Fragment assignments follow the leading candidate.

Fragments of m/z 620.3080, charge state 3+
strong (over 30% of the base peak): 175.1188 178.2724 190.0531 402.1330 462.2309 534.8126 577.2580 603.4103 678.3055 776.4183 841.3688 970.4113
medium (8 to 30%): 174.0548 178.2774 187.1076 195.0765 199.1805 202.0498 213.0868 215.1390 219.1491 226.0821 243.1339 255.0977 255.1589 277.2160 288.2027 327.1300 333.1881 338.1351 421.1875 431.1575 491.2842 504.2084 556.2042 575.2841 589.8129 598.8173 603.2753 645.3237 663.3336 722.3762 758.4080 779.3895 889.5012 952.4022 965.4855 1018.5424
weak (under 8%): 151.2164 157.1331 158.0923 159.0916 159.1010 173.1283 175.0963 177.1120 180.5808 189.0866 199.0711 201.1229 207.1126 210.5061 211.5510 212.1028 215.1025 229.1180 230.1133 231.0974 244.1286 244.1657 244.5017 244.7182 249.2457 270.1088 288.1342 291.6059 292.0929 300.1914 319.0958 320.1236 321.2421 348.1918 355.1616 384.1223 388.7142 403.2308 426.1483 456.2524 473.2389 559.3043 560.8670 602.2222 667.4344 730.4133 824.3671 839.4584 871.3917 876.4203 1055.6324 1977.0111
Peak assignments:
175.1188 y1+
333.1881 y3+
462.2309 y4+
577.2580 y5+
678.3055 y6+
841.3688 y7+
421.1875 y7++
970.4113 y8+
243.1339 b2+
663.3336 b5+
776.4183 b6+
388.7142 b6++
889.5012 b7+
1018.5424 b8+
158.0923 y1-NH3+
952.4022 y8-H2O+
645.3237 b5-H2O+
758.4080 b6-H2O+
215.1390 a2+
348.1918 SFL internal
Potential peptides:
1. ELK(cm)SFLLEYTDETGR	likely, 70%
Neutral mass: 1857.902 Da

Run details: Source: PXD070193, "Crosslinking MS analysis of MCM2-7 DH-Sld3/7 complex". Organism of origin: Saccharomyces cerevisiae. The sample: run type: fraction series; material: purified MCM2-7 double hexamer-Sld3/Sld7 protein complex; treatment: BS3 crosslinking; dose: 5 mM BS3; extract: tryptic peptides, size exclusion enriched crosslinked peptides; fraction: SEC fraction 10. The enzyme used for digestion was trypsin. MS instrument: Orbitrap Fusion Lumos.